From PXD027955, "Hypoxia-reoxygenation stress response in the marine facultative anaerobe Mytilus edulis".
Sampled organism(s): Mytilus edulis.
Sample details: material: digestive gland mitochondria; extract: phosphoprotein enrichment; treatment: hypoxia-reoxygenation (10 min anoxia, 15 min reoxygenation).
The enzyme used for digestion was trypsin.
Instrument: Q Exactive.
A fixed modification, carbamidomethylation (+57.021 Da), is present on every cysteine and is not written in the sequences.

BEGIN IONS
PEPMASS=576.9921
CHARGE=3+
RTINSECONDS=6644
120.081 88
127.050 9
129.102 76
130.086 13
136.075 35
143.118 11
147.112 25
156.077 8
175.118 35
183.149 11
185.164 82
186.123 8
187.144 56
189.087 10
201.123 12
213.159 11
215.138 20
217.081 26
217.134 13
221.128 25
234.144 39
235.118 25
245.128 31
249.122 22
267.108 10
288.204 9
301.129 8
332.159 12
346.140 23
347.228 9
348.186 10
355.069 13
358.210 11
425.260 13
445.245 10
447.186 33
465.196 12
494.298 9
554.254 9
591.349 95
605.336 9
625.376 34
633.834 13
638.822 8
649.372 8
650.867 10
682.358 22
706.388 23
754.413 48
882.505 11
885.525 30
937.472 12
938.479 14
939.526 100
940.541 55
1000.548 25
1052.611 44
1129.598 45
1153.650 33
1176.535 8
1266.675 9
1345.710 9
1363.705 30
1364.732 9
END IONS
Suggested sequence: VLDTFTIGKYPFLSK
Est. probability: 0.99
Mods: none
Formula: C84H129N17O22
Precursor error: +2.7 ppm
Matched intensity: 63%
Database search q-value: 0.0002
From protein: Uncharacterized protein (MEDL_60557, A0A8S3USZ6)
Observed mass: 1727.954 Da
Residues the ladder does not order: V1-L2, D3-T4
Interpreted peaks:
939.53: y8+
591.35: y5+
120.08: immonium F
185.16: a2+
129.10: y1-H2O+
187.14: internal TI-CO
754.41: y6+
1052.61: y9+
234.14: y2+
136.08: immonium Y
1153.65: y10+
245.13: internal PF
217.08: internal DT
221.13: internal TF-CO
147.11: y1+
249.12: internal TF
215.14: internal TI
217.13: internal PF-CO
130.09: y1-NH3+
201.12: internal LS
465.20: internal DTFT
882.51: y7+
213.16: b2+
358.21: internal PFL
650.87: y11++
189.09: internal DT-CO
445.25: internal PFLS
494.30: y4+
347.23: y3+
1364.73: b12-H2O+
186.12: internal GK